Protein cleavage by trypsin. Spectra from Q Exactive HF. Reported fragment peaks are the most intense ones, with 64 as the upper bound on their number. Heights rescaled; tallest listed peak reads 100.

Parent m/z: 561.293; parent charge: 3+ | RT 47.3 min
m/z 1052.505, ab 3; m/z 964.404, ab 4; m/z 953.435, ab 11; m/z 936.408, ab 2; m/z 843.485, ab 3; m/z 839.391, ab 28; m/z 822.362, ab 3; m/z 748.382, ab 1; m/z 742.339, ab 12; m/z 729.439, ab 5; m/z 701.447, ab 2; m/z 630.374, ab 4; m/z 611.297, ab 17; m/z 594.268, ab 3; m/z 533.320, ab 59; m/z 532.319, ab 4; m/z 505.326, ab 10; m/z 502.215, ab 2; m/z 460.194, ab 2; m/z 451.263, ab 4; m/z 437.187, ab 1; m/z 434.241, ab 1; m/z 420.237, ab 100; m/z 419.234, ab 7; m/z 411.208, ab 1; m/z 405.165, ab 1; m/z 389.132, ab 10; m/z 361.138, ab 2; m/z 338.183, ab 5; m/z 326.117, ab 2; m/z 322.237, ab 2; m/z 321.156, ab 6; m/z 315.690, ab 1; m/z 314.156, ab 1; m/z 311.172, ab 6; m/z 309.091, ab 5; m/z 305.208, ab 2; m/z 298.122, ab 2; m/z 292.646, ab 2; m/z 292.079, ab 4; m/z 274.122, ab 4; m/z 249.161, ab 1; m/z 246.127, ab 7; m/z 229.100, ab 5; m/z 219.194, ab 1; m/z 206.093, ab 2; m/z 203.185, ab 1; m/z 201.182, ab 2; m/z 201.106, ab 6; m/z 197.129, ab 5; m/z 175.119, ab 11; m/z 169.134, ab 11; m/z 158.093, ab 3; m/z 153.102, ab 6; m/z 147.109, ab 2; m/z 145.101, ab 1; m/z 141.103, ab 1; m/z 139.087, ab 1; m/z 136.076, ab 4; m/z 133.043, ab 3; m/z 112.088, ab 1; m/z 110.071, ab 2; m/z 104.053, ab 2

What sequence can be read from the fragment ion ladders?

Neutral mass 1680.857 Da (precursor m/z 561.293, 3+).

y-ion series, C-terminus onward, starting at 19.018 (water plus a proton):
y1 175.119: +156.101 = R
y2 338.183: +163.064 = Y
y3 451.263: +113.080 = L/I
y4 611.297: +160.034 = C(+57.02)
y5 742.339: +131.042 = M
y6 839.391: +97.052 = P
y7 953.435: +114.044 = N
y8 1052.505: +99.070 = V
Spacing between the final y ion and MH+: 629.36 = residues left unassigned

b ladder from the N-terminus, baseline proton = 1.007:
b1 420.237: +419.230 = D with the terminal +304.21
b2 533.320: +113.083 = L/I
b3 630.374: +97.054 = P
b4 729.439: +99.065 = V
b5 843.485: +114.046 = N

(+304.21)-DIPVNPMC(+57.02)IYR, calculated mass 1680.863 Da, is the peptide that was matched. These steps cannot tell L from I.

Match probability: 0.99
Explained peaks: 420.237 (b1+); 533.320 (b2+); 839.391 (y6+); 611.297 (y4+); 742.339 (y5+); 175.119 (y1+); 169.134 (int(PV-CO)); 953.435 (y7+); 389.132 (int(PMC(+57.02))); 505.326 (a2+); 246.127 (int(C(+57.02)I-CO)); 201.106 (int(PM-CO)); 321.156 (y2-NH3+); 311.172 (int(PVN)); 197.129 (int(PV)); 729.439 (b4+); 338.183 (y2+); 229.100 (int(PM)); 630.374 (b3+); 136.076 (Imm-Y); 451.263 (y3+); 292.079 (int(MC(+57.02))); 274.122 (int(C(+57.02)I)); 843.485 (b5+); 822.362 (y6-NH3+); 158.093 (y1-NH3+); 133.043 (Imm-C(cam)); 1052.505 (y8+); 594.268 (y4-NH3+); 502.215 (int(PMC(+57.02)I)); 701.447 (a4+); 936.408 (y7-NH3+); 104.053 (Imm-M); 405.165 (int(MC(+57.02)I)); 112.088 (Imm-R-NH3); 434.241 (y3-NH3+); 437.187 (int(C(+57.02)IY))